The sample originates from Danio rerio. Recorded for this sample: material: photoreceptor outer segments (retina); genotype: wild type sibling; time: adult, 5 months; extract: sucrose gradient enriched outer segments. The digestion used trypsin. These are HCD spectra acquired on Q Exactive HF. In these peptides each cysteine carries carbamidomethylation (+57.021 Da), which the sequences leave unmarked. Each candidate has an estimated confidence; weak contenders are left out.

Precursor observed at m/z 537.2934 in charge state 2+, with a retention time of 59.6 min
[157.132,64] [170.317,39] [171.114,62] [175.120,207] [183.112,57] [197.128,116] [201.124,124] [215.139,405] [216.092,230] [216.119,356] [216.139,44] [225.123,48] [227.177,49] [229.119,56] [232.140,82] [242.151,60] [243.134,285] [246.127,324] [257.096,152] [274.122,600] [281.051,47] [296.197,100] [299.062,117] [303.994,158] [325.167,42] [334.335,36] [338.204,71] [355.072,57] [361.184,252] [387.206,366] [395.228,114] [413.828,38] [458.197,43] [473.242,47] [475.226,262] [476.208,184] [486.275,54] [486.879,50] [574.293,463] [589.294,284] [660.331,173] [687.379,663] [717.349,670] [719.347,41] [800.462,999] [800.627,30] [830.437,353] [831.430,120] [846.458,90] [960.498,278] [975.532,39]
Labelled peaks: 175.120 -> y1+ | 227.177 -> int(LL) | 246.127 -> a2+ | 274.122 -> b2+ | 361.184 -> y3+ | 387.206 -> b3+ | 458.197 -> y4-NH3+ | 475.226 -> y4+ | 486.275 -> int(CLLV) | 574.293 -> y5+ | 687.379 -> y6+ | 800.462 -> y7+ | 960.498 -> y8+
Sequences that fit:
  ICLLVNADR - confident, 99%
Modified residues: only the fixed ones; Precursor error: +2.2 ppm; Bond coverage: 7 of 8; Source protein: Phosphodiesterase (pde6c, Q6P4P8); Location: 83-91; Organism: Danio rerio; Residues the ladder does not order: A7-D8
Likely interfering peptide: ELLGALDEGR (2+, m/z 536.79): 232.140 -> y2+ | 243.134 -> b2+ | 476.208 -> y4+ | 589.294 -> y5+ | 660.331 -> y6+ | 717.349 -> y7+ | 830.437 -> y8+